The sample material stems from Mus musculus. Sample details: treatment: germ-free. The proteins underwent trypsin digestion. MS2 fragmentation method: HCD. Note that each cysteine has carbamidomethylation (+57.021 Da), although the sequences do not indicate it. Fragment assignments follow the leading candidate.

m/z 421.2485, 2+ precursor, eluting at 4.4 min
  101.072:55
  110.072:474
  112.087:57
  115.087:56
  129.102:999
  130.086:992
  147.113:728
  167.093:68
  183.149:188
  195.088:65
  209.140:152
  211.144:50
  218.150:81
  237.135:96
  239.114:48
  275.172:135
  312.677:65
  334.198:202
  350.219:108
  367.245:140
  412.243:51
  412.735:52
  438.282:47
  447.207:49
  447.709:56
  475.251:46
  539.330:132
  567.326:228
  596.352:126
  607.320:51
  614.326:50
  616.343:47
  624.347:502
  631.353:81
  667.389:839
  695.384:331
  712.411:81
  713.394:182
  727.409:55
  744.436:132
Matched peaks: R-NH3 immonium 112.087, y1-H2O 129.102, y1-NH3 130.086, y1 147.113, a2 183.149, b2 211.144, y2 218.150, y3 275.172, b6++ 312.677, b3-NH3 350.219, b3 367.245, precursor-H2O++ 412.243, precursor-NH3++ 412.735, b4 438.282, y5 475.251, a5 539.330, b5 567.326, a6 596.352, b6-NH3 607.320, y6-NH3 614.326, b6 624.347, y6 631.353, a7 667.389, b7 695.384, y7-NH3 727.409, y7 744.436
Call: PLRAEGAK
Assignment confidence: 0.99
Other candidates: none in contention
Chemical formula: C36H64N12O11 | Calculated monoisotopic mass: 840.4818 Da | Share of listed intensity explained: 79%